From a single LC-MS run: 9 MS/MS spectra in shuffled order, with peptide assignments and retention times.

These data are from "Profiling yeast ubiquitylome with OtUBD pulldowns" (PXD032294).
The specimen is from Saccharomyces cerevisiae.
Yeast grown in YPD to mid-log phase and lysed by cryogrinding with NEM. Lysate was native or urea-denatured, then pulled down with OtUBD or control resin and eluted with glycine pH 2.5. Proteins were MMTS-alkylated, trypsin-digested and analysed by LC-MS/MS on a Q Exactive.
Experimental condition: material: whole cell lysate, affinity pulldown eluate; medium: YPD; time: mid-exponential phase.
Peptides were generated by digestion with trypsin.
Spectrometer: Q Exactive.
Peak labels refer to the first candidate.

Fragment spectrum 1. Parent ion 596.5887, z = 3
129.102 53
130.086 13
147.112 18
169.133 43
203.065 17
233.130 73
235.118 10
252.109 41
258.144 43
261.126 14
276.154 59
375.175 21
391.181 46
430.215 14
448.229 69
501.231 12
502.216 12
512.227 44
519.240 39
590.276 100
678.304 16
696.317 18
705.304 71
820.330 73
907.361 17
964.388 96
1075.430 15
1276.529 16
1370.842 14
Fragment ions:
  590.276 y5
  964.388 y9
  820.330 y7
  233.130 a2
  705.304 y6
  448.229 b4-CH4SO
  276.154 y2
  129.102 y1-H2O
  391.181 y3
  512.227 b4
  258.144 y2-H2O
  252.109 internal NH
  519.240 y4
  147.112 y1
  696.317 b6
  203.065 internal SD
  907.361 y8
  678.304 b6-H2O
  1276.529 y12
  261.126 b2
  130.086 y1-NH3
  501.231 y4-H2O
  502.216 y4-NH3
  235.118 internal HP
Ranking:
#1 M(+15.99)LNHPSQGSDDAQDEK | 0.99
Recorded at 25.9 min

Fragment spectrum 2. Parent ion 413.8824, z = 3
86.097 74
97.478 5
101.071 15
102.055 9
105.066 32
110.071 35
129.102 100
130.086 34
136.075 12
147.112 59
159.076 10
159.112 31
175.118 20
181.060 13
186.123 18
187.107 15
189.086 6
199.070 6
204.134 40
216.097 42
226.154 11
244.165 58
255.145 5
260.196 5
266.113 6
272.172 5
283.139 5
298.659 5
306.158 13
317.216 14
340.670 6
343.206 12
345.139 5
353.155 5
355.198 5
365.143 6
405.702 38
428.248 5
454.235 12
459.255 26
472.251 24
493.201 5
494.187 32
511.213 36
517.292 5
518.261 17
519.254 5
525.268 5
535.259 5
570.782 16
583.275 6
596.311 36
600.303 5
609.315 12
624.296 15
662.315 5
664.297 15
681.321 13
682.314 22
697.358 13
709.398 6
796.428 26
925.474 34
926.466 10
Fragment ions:
  129.102 y1-H2O
  86.097 L/I immonium
  147.112 y1
  244.165 y2
  216.097 internal SQ
  596.311 y5
  110.071 H immonium
  130.086 y1-NH3
  925.474 y8
  159.112 a2
  796.428 y7
  459.255 y4
  518.261 y9-H2O(2+)
  570.782 y10(2+)
  101.071 Q immonium
  187.107 b2
  454.235 y8-H2O(2+)
  226.154 y2-H2O
  102.055 E immonium
  709.398 y6
  353.155 internal HSQ
  345.139 internal SQE
  355.198 y6(2+)
  298.659 y5(2+)
Ranking:
#1 VSQESLHSQPK | 0.99
Recorded at 27.6 min

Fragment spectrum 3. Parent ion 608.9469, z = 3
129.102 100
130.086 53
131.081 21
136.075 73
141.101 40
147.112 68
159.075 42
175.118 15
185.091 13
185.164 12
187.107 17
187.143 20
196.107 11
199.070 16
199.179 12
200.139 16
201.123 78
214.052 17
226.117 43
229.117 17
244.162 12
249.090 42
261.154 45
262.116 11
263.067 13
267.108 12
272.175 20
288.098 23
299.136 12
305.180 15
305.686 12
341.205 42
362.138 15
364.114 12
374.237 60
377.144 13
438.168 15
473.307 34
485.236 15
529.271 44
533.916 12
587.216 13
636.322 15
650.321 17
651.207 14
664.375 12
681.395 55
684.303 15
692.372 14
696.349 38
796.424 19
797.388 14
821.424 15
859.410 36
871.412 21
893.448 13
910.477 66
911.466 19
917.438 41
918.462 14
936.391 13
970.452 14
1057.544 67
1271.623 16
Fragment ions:
  129.102 y1-H2O
  147.112 y1
  1057.544 y9
  910.477 y8
  374.237 y3
  681.395 y6
  130.086 y1-NH3
  261.154 y2
  529.271 y9(2+)
  341.205 y6(2+)
  159.075 b2
  249.090 internal TM(+15.99)
  473.307 y4
  288.098 b3-H2O
  131.081 y2(2+)
  796.424 y7
  1271.623 y11
  362.138 internal M(+15.99)DV
  636.322 y11(2+)
  438.168 internal NDAH
  651.207 b6-H2O
  893.448 y8-NH3
  377.144 internal FND
  263.067 internal M(+15.99)D
  664.375 y6-NH3
  364.114 internal TM(+15.99)D
  305.686 y5(2+)
  262.116 internal FN
Ranking:
#1 GTM(+15.99)TM(+15.99)DVFNDAHVLNK | 0.99
Recorded at 84.8 min

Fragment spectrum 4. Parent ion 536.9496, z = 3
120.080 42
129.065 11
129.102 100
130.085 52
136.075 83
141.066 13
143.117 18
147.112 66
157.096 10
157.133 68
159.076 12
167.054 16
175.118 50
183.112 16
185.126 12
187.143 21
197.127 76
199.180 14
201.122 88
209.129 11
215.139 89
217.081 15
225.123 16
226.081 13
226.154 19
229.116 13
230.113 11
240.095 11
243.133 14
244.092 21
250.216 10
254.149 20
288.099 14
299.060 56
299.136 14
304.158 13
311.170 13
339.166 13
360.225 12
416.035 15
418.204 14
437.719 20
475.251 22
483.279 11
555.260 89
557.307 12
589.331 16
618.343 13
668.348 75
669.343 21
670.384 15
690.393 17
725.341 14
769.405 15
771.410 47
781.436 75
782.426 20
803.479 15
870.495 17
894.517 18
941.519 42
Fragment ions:
  215.139 a2
  555.260 y4
  668.348 y5
  781.436 y6
  175.118 y1
  894.517 y7
  225.123 b2-H2O
  243.133 b2
  418.204 y3
  304.158 y2
  339.166 b3-H2O
  230.113 internal SAA
  483.279 y8(2+)
Ranking:
#1 ELNESAALLLHNER | 0.99
Recorded at 91.1 min

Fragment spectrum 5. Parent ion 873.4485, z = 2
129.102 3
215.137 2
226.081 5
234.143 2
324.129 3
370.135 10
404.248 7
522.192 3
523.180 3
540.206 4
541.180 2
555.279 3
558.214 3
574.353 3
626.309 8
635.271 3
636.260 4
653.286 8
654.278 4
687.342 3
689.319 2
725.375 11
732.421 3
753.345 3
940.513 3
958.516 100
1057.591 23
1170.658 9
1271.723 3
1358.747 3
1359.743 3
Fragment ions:
  958.516 y10
  1057.591 y11
  370.135 b4-H2O
  1170.658 y12
  404.248 y4
  226.081 b2-H2O
  732.421 y8
  1359.743 y14 iso1
  129.102 y1-H2O
  574.353 y6
  558.214 b6-H2O
  1358.747 y14
  940.513 y10-H2O
  1271.723 y13
  234.143 y2
  215.137 internal TL
Ranking:
#1 ENGSSTLVPESAGLAVSK | 0.99
Recorded at 90.0 min

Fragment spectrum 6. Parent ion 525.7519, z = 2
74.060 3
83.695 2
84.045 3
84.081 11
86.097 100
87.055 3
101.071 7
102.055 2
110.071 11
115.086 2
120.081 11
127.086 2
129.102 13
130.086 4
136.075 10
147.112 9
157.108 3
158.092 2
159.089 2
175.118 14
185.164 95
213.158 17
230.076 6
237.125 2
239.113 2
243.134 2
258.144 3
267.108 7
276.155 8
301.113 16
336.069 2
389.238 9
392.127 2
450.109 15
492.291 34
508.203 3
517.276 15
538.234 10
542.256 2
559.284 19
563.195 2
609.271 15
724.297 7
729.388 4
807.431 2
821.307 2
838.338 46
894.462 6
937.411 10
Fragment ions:
  86.097 L/I immonium
  185.164 a2
  838.338 y7
  213.158 b2
  301.113 internal NDA
  609.271 y5
  450.109 internal NDAC(+45.99)
  129.102 y1-H2O
  84.081 K-NH3 immonium
  937.411 y8
  538.234 y4
  147.112 y1
  389.238 y3
  276.155 y2
  724.297 y6
  230.076 internal ND
  130.086 y1-NH3
  87.055 N immonium
  258.144 y2-H2O
  84.045 E-H2O immonium
  821.307 y7-NH3
  243.134 internal IE
  336.069 internal DAC(+45.99)
  102.055 E immonium
  392.127 internal C(+45.99)IE
Ranking:
#1 LVNDAC(+45.99)IEK | 0.99
Recorded at 67.5 min

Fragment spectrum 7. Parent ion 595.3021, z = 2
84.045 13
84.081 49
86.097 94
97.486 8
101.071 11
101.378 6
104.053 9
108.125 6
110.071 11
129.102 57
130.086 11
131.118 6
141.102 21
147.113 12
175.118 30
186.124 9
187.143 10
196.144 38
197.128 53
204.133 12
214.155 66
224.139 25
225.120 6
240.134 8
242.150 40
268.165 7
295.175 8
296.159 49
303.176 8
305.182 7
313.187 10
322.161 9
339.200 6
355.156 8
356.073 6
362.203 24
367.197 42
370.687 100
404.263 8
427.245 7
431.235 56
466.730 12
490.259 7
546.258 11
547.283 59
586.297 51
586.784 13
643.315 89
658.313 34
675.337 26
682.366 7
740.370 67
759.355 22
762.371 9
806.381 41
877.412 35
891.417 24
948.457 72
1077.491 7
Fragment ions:
  86.097 L/I immonium
  643.315 b6
  948.457 y10
  214.155 a2
  547.283 y6
  129.102 y1-H2O
  586.297 p-H2O(2+)
  84.081 K-NH3 immonium
  296.159 b3-NH3
  367.197 b4-NH3
  806.381 y8
  242.150 b2
  877.412 y9
  658.313 y7-NH3
  675.337 y7
  224.139 b2-H2O
  362.203 y4
  84.045 Q-NH3 immonium
  586.784 p-NH3(2+)
  204.133 y2
  147.113 y1
  101.071 a1
  130.086 y1-NH3
  313.187 b3
  186.124 y2-H2O
  104.053 M immonium
  295.175 b3-H2O
  490.259 y5
  305.182 y3
  225.120 b2-NH3
Ranking:
#1 QLAAMQGQGTGK | 0.99
Recorded at 38.0 min

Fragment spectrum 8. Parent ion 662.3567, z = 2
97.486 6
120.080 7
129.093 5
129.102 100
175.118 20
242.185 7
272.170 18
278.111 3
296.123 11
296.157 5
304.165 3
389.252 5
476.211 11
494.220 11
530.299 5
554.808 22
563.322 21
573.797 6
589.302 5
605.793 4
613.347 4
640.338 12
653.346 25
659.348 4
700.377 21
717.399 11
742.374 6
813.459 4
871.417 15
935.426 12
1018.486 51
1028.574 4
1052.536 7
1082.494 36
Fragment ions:
  653.346 p-H2O(2+)
  554.808 y10-NH3(2+)
  563.322 y10(2+)
  700.377 y6-NH3
  175.118 y1
  272.170 y2
  476.211 b5-H2O
  494.220 b5
  296.123 b3
  717.399 y6
  1052.536 b10
  589.302 b6-H2O
  296.157 internal PPT
  1028.574 y9
  613.347 y5-NH3
  813.459 y7-NH3
  278.111 b3-H2O
Ranking:
#1 (-17.03)-QSPPTLSTTRPR | 0.99
Recorded at 59.4 min

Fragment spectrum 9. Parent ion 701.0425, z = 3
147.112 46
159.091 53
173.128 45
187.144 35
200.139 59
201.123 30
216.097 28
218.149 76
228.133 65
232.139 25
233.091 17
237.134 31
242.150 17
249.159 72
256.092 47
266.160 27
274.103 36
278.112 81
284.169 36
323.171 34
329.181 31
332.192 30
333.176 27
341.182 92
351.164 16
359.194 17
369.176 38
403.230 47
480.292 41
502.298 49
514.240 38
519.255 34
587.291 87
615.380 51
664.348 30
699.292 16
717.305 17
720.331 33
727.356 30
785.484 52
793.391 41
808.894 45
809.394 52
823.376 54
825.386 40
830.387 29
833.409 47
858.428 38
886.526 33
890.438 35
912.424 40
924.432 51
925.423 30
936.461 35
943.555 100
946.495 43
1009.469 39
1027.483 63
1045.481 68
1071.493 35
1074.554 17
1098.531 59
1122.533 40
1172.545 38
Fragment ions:
  943.555 y10
  218.149 y2
  1045.481 b10
  228.133 internal GIG
  200.139 y2-H2O
  785.484 y8
  615.380 y6
  502.298 y5
  403.230 y4
  147.112 y1
  514.240 b10-H2O(2+)
  886.526 y9
  237.134 b2
  329.181 internal LGTG
  332.192 y3
  201.123 y2-NH3
  830.387 b7
  216.097 internal GTG
  359.194 internal SLGT
  717.305 b6
  699.292 b6-H2O
Ranking:
#1 HVVM(+15.99)M(+15.99)SLGTGIGTGLLVANAK | 0.99
Recorded at 111.8 min